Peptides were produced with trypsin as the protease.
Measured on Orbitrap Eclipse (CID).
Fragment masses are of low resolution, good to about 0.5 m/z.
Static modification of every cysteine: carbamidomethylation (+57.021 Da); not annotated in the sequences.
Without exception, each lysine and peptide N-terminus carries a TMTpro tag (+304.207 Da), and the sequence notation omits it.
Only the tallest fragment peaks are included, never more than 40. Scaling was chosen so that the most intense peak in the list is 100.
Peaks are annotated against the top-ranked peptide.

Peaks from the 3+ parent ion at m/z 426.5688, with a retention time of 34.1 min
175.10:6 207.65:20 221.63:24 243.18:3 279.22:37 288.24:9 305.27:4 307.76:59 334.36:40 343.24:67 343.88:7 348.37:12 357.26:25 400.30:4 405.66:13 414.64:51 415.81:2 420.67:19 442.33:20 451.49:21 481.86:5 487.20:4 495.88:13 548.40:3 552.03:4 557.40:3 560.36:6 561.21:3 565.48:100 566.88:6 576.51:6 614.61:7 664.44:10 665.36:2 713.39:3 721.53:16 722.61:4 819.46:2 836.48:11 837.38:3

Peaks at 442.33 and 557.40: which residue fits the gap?
Observed 115.07, residue mass 115.03, matched to aspartate (D).

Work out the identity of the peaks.
175.10	y1 +R
288.24	y2 +I
451.49	y3 +Y
565.48	y4 +N
664.44	y5 +V
721.53	y6 +G
836.48	y7 +D
442.33	b1 +H
221.63	b1++
557.40	b2 +D
279.22	b2++
307.76	b3++ +G
713.39	b4 +V
357.26	b4++
414.64	b5++ +N
495.88	b6++ +Y
819.46	y7-NH3
348.37	b4-H2O++
405.66	b5-H2O++ or b5-NH3++
420.67	precursor-H2O+++
665.36	y5 iso1
722.61	y6 iso1
837.38	y7 iso1

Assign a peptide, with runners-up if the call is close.
1. HDGVNYIR (0.99)

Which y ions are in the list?
y1, y2, y3, y4, y5, y6 and y7.

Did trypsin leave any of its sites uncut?
The peptide contains none.

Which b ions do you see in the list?
b1, b2, b3, b4, b5 and b6.

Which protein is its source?
Junctional adhesion molecule C (Jam3, Q9D8B7), residues 288 to 295.